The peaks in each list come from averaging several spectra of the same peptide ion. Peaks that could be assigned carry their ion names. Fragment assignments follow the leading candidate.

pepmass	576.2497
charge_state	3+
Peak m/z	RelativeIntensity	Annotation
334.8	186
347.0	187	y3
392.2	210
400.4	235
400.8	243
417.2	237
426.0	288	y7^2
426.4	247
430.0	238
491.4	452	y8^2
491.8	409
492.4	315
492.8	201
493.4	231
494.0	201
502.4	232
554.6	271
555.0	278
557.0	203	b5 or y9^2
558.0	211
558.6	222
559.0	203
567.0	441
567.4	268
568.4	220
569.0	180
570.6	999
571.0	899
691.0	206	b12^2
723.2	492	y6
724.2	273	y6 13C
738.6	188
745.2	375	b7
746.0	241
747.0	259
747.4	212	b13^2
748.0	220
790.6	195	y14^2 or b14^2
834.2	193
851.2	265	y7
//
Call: FSHGQGMMQM(ox)NDLSK, confident, 99%
Formula: C70H111N21O24S3; Calculated monoisotopic mass: 1725.7273 Da; Intensity explained: 27%; Organism: Danio rerio; Residues whose order the peaks leave open: F1-M7, M10-D12, S14-K15

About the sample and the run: The sample material stems from Danio rerio. Fragmentation used: CID. Fragments were measured at unit resolution, so match them within 0.5 m/z.